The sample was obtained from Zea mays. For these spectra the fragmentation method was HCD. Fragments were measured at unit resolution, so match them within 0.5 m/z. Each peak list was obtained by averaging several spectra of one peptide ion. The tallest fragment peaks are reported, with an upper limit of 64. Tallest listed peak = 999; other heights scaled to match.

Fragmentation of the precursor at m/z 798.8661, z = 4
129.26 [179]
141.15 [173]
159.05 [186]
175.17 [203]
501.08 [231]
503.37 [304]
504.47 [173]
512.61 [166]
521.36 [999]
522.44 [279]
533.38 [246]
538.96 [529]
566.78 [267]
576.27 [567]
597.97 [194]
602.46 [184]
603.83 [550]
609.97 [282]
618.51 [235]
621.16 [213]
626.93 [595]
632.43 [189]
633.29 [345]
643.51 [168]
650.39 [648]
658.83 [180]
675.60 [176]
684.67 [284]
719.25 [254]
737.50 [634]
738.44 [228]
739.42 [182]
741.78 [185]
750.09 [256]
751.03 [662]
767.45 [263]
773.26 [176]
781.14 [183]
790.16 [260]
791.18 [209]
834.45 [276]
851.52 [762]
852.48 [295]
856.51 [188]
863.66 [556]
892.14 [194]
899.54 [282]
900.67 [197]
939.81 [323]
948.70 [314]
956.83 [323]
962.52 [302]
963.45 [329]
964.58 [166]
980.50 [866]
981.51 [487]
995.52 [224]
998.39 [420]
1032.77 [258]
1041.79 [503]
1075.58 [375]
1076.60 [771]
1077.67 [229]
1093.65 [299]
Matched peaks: 175.17 y1 +R, 521.36 y5, 650.39 y6 +E, 737.50 y7 +S, 851.52 y8 +N, 980.50 y9 +E, 1093.65 y10 +L, 956.83 b19++, 834.45 y8-NH3, 1076.60 y10-NH3, 522.44 y5 isotope, 738.44 y7 isotope, 852.48 y8 isotope, 981.51 y9 isotope, 1077.67 y10-NH3 isotope
Possible sequences: {"GEPSIVNNGEHSHAEAGPQTSLENSEGTTSR": "good"}
Modifications: none; Monoisotopic mass: 3191.4352 Da; Explained intensity: 34%; Cleavages seen: 8 of 30; Stretches of unproven order: G1-Q19, T20-S21, G27-S30